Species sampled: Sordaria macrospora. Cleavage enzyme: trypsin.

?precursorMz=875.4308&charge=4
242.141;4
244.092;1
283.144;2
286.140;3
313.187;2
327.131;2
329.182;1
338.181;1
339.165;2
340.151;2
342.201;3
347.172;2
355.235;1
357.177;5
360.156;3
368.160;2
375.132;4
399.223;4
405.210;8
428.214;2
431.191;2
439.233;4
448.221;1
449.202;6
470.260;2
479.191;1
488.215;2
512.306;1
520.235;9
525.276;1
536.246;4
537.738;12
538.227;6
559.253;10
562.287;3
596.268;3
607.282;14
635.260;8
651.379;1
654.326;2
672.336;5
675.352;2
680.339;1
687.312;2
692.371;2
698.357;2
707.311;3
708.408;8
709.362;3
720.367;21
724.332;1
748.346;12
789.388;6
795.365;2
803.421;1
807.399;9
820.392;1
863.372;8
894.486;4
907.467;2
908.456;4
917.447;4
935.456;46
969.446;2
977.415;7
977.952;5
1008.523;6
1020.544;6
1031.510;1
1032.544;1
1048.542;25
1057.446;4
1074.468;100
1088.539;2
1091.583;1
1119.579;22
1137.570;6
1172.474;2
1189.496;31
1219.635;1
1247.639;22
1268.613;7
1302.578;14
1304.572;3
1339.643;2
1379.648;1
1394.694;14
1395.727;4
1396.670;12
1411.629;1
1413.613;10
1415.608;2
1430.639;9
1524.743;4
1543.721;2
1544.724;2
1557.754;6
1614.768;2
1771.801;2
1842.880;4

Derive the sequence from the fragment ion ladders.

The precursor's neutral mass is 3497.694 Da, given m/z 875.4308 and charge 4+.

y ladder (C-terminus first), start = water + proton (19.018):
y? 405.210: +386.192 = an unread stretch
y? 520.235: +115.025 = D
y? 635.260: +115.025 = D
y? 748.346: +113.086 = L/I
y? 863.372: +115.026 = D
y? 977.415: +114.043 = N
y? 1074.468: +97.053 = P
y? 1189.496: +115.028 = D
y? 1302.578: +113.082 = L/I
y? 1430.639: +128.061 = Q
y? 1543.721: +113.082 = L/I
Difference between MH+ and the last y ion: 1954.98 = an unread stretch

Starting from a proton (1.007), the b series reads from the N-terminus:
b? 536.246: +535.239 = an unread stretch
b? 607.282: +71.036 = A
b? 720.367: +113.085 = L/I
b? 807.399: +87.032 = S
b? 935.456: +128.057 = Q
b? 1048.542: +113.086 = L/I
b? 1119.579: +71.037 = A
b? 1247.639: +128.060 = Q
b? 1394.694: +147.055 = F
b? 1557.754: +163.060 = Y

Given the precursor mass, the b ion at 1557.754 and the y ion at 1543.721 break bonds that are 398.23 apart: an unread stretch

That gives [535.239]ALSQLAQFY[398.23]LQLDPNDLDD[386.192]; these steps do not settle the rest. L is written for L/I.

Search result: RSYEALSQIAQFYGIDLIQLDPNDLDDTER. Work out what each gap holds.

535.239 Da is RSYE, whose residues add up to 535.239.
398.23 Da is GIDL, whose residues add up to 398.217.
386.192 Da is TER, whose residues add up to 386.191.
The peptide's calculated mass is 3497.695 Da.

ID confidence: confident, 99%
Peak assignments:
- 286.140: internal GID
- 313.187: internal QIA
- 327.131: internal DPN
- 329.182: internal LSQ
- 342.201: internal IDL
- 347.172: internal AQF
- 355.235: internal LIQ
- 357.177: internal QLD
- 368.160: internal FYG
- 399.223: internal GIDL
- 405.210: y3
- 449.202: internal YGID
- 470.260: internal DLIQ
- 520.235: y4
- 536.246: b4
- 537.738: y9(2+)
- 607.282: b5
- 635.260: y5
- 692.371: a6
- 707.311: y12-17(2+)
- 720.367: b6
- 748.346: y6
- 789.388: b7-18
- 807.399: b7
- 820.392: y14-17(2+)
- 863.372: y7
- 907.467: a8
- 917.447: b8-18
- 935.456: b8
- 977.415: y8
- 1020.544: a9
- 1031.510: b9-17
- 1048.542: b9
- 1057.446: y9-17
- 1074.468: y9
- 1091.583: a10
- 1119.579: b10
- 1172.474: y10-17
- 1189.496: y10
- 1219.635: a11
- 1247.639: b11
- 1302.578: y11
- 1394.694: b12
- 1413.613: y12-17
- 1430.639: y12
- 1543.721: y13
- 1544.724: y13+i
- 1557.754: b13
Probable co-eluting peptide: MDQIAIPDFAQGAMENWGLVTYR, charge 3, m/z 876.08; its peaks: y2 338.181, b3 375.132, y3 439.233, b4 488.215, b5 559.253, y5 651.379, b6 672.336, y7 894.486, y8 1008.523, y9 1137.570, y10 1268.613, y11 1339.643, y12 1396.670